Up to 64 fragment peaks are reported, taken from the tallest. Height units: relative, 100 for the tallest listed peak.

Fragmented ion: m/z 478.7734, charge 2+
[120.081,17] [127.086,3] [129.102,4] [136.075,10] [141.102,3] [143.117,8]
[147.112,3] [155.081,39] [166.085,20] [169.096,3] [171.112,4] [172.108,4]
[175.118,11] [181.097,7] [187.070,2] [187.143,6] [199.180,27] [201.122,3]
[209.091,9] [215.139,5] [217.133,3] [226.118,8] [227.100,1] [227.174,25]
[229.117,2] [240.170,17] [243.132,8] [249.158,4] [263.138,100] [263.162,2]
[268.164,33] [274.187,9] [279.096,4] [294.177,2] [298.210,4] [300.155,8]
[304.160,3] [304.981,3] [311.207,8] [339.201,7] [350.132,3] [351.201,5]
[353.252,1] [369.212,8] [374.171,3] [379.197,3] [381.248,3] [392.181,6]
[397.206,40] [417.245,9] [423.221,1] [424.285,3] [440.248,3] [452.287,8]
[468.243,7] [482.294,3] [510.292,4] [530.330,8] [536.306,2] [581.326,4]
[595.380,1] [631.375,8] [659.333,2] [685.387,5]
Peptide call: ILAPGIEPF
Conf.: 0.99
Mods: none
Formula: C47H73N9O12
Precursor mass error: -5.9 ppm
Share of listed intensity explained: 53%
Backbone bonds with an ion: 6 of 8
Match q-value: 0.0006
Organism: Mus musculus
Measured neutral mass: 955.532 Da
Annotation:
120.081 → F immonium
166.085 → y1
199.180 → a2
226.118 → internal APG
227.174 → b2
263.138 → y2
268.164 → internal PGI
298.210 → b3
300.155 → internal GIE
339.201 → internal LAPG
374.171 → y3-H2O
392.181 → y3
397.206 → internal PGIE
452.287 → b5
659.333 → y6

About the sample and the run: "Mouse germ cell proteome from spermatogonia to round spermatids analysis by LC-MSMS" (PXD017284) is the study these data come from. The biological source of the sample is Mus musculus. Recorded for this sample: material: male germ cells; fraction: fraction 2. The enzyme used for digestion was trypsin. Fragmentation by HCD; spectra measured on Q Exactive HF.